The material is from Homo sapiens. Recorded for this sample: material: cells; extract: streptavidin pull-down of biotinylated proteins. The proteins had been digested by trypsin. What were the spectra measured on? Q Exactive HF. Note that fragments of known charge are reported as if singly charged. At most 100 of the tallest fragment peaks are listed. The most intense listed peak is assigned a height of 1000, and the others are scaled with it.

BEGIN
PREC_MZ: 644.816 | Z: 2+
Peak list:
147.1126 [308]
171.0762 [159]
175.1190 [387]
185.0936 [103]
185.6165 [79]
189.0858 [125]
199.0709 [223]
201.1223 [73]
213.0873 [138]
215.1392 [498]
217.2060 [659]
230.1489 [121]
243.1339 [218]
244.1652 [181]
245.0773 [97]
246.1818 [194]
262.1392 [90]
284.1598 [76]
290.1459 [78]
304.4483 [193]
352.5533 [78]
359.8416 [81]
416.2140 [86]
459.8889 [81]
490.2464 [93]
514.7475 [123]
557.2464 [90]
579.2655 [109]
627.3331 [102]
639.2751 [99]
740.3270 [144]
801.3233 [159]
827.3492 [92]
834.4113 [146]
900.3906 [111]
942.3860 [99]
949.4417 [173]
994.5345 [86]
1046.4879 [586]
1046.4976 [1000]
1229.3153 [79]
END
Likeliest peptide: IEPDSEKDEVK, very high
PTMs: none | Molecular formula: C54H89N13O23 | Calculated mass: 1287.6194 Da | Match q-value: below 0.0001 | Source protein: Nucleosome-remodeling factor subunit BPTF (BPTF, Q12830) | Observed mass: 1287.617 Da | Stretches of unproven order: I1-E2, S5-K7, D8-E9
Annotated peaks: 147.1126: y1 | 215.1392: a2 | 243.1339: b2 | 246.1818: y2 | 490.2464: y4 | 514.7475: y9-H2O²⁺ | 579.2655: y10-H2O²⁺ | 834.4113: y7 | 949.4417: y8 | 1046.4976: y9